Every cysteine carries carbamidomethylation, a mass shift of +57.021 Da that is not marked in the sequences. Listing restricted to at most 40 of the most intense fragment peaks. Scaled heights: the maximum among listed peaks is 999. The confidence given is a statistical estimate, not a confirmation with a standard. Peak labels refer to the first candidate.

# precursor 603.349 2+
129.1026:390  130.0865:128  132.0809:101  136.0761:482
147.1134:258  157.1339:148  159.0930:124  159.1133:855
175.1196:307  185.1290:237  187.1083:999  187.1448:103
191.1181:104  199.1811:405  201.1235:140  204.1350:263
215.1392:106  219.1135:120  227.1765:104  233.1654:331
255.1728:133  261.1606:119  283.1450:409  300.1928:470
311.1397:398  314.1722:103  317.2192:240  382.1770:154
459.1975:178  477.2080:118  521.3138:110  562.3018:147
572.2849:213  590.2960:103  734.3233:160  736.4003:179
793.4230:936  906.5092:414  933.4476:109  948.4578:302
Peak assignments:
147.1134 y1 +K
204.1350 y2 +G
317.2192 y3 +I
521.3138 y5 +GF
736.4003 y8 +GGT
793.4230 y9 +G
906.5092 y10 +I
187.1083 b2 +SV
300.1928 b3 +I
129.1026 y1-H2O
130.0865 y1-NH3
159.1133 a2
199.1811 internal II-CO
227.1765 internal II
233.1654 internal FI-CO
261.1606 internal FI
Top candidate: SVIIGGGTGFIGK
Reliability: 0.99
Modified residues: none; Theoretical neutral mass: 1204.6816 Da; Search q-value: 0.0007; From protein: C14orf124 protein (733038, Q1HPI3); Protein positions: 5-17; Taxon: Bombyx mori; Measured neutral mass: 1204.683 Da; Order not fixed by the main ion series: S1-V2, G6-T8, G9-F10

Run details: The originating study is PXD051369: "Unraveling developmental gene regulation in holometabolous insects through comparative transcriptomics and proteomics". The sample under study is from Bombyx mori. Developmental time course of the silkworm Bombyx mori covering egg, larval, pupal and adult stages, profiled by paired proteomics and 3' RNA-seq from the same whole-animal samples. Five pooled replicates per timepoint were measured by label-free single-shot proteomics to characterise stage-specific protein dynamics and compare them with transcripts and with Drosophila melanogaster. Sample details: material: whole animal; time: pupa, day 3 post-pupation; stage: pupa. Protease: trypsin. MS instrument: Orbitrap Exploris 480 | fragmentation: HCD.